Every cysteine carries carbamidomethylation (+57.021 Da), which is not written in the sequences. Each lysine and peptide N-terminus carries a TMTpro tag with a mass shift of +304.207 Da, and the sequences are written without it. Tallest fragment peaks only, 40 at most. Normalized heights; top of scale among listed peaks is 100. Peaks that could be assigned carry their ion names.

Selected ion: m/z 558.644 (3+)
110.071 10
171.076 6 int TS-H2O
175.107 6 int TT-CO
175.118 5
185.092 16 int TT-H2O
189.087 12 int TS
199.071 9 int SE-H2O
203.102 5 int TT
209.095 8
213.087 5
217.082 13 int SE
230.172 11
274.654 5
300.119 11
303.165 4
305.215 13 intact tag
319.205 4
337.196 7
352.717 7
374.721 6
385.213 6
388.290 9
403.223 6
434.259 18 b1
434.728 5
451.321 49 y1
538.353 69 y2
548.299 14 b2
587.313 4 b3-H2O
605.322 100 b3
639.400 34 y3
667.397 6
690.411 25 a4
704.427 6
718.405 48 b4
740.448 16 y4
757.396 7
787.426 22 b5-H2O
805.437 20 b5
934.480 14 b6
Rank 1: ENGLSETTSK [99%]
Formula: C58[13C]14H122N14[15N]4O26
Calculated monoisotopic mass: 1672.9129 Da
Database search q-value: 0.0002
From protein: Histone-lysine N-methyltransferase SETDB1 (SETDB1, Q15047)
Position in protein: 936-945
Species: Homo sapiens
Neutral mass: 1672.910 Da

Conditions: The sample under study is from Homo sapiens. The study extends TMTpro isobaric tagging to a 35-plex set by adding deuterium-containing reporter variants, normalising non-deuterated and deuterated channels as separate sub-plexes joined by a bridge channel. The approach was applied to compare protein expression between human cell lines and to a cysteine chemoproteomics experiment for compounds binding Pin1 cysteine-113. Sample details: material: cells. The proteins underwent trypsin digestion. Method used for fragmentation: HCD.